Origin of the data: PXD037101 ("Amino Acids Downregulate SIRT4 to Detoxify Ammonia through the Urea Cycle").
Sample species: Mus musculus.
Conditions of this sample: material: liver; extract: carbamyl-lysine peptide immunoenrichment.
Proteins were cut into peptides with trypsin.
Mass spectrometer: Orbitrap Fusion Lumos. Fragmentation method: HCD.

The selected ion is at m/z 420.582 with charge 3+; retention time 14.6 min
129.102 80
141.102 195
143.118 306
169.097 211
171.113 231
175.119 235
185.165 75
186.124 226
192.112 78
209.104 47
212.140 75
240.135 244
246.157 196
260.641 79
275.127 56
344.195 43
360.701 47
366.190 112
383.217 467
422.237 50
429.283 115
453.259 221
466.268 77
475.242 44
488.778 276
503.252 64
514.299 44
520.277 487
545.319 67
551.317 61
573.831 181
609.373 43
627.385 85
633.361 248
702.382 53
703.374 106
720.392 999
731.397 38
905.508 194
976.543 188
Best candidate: LGLAK(cam)SIHHAR (good)
Modifications: carbamidomethylation on K5 | Cleavages seen: 10 of 10 | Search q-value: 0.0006 | Source protein: Small ribosomal subunit protein uS4 (Rps9, Q6ZWN5) | Location: 117-127 | Species: Mus musculus | Measured neutral mass: 1258.724 Da | Residues whose order the peaks leave open: none
Matched peaks:
  143.118 a2
  171.113 b2
  175.119 y1
  192.112 y3^2
  209.104 HA internal
  246.157 y2
  260.641 y4^2
  275.127 HH internal
  344.195 AK(cam)S internal
  360.701 y6^2
  366.190 y3-NH3
  383.217 y3
  453.259 y7^2
  475.242 SIHH internal
  488.778 y8^2
  503.252 y4-NH3
  520.277 y4
  545.319 y9^2
  573.831 y10^2
  609.373 b6-H2O
  627.385 b6
  633.361 y5
  702.382 y6-H2O
  703.374 y6-NH3
  720.392 y6
  905.508 y7
  976.543 y8